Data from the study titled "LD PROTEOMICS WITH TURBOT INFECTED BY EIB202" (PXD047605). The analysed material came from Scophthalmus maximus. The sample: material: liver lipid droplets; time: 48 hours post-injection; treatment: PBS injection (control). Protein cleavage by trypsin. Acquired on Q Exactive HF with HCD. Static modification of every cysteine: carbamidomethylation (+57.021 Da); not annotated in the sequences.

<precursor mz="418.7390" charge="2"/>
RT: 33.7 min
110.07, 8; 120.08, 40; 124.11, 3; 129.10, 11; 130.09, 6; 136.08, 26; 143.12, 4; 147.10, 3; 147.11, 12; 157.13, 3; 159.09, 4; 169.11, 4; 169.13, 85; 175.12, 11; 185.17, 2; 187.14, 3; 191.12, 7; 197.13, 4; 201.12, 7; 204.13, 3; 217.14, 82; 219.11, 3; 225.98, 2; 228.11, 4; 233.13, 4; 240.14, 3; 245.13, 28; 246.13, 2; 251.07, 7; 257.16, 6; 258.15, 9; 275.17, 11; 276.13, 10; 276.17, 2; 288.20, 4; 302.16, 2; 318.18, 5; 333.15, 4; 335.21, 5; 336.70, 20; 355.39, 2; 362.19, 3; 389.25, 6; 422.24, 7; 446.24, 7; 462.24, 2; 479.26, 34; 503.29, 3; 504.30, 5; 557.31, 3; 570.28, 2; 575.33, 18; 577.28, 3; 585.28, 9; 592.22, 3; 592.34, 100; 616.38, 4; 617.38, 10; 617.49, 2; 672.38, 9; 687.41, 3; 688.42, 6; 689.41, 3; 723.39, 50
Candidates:
#1 LMLGFQK, probability 0.99
PTMs: none | Chemical formula: C39H65N9O9S | Theoretical neutral mass: 835.4626 Da | Mass error: +1.0 ppm | Explained intensity: 57% | Precursor neutral mass: 835.463 Da
Identified fragments:
147.11 → y1 +K
275.17 → y2 +Q
422.24 → y3 +F
479.26 → y4 +G
240.14 → y4++
592.34 → y5 +L
723.39 → y6 +M
362.19 → y6++
245.13 → b2 +LM
129.10 → y1-H2O
130.09 → y1-NH3
257.16 → y2-H2O
258.15 → y2-NH3
462.24 → y4-NH3
217.14 → a2
276.13 → int. FQ
318.18 → int. LGF
333.15 → int. GFQ
446.24 → int. LGFQ
120.08 → immonium F